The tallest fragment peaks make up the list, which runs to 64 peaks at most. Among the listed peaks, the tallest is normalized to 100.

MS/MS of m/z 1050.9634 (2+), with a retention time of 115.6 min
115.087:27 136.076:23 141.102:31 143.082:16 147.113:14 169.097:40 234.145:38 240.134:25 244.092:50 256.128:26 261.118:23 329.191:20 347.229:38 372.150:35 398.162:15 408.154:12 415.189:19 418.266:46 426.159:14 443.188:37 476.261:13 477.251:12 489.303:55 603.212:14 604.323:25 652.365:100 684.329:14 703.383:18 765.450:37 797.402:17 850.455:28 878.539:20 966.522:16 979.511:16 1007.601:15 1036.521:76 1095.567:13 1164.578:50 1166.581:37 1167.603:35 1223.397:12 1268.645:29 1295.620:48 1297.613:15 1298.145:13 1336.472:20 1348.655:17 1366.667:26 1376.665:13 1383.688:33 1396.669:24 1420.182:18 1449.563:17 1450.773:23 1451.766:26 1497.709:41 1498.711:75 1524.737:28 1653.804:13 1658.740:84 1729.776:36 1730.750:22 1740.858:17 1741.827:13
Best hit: AGDQAC[+57.0215]DDTC[+57.0215]ELIYAALSK (99%)
Molecular formula: C86H137N23O34S2
Theoretical neutral mass: 2099.9140 Da
Error: -0.8 ppm
Explained intensity: 51%
Order not fixed by the main ion series: A1-D3, C10-E11
Interpreted peaks: int(AA-CO) (115.09), immonium Y (136.08), int(AA) (143.08), y1 (147.11), y2 (234.15), b3 (244.09), y3 (347.23), b4 (372.15), y4 (418.27), b5-NH3 (426.16), b5 (443.19), y5 (489.30), b6 (603.21), y6 (652.37), y7 (765.45), y8 (878.54), y10 (1167.60), b11 (1223.40), y11 (1268.65), b12 (1336.47), y12-NH3 (1366.67), y12 (1383.69), b13 (1449.56), y13 (1498.71), y14 (1658.74), y15 (1729.78)

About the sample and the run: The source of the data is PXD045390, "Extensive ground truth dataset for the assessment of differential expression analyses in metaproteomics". Enzyme: trypsin. Precursors were fragmented using HCD; instrument: Orbitrap Exploris 480.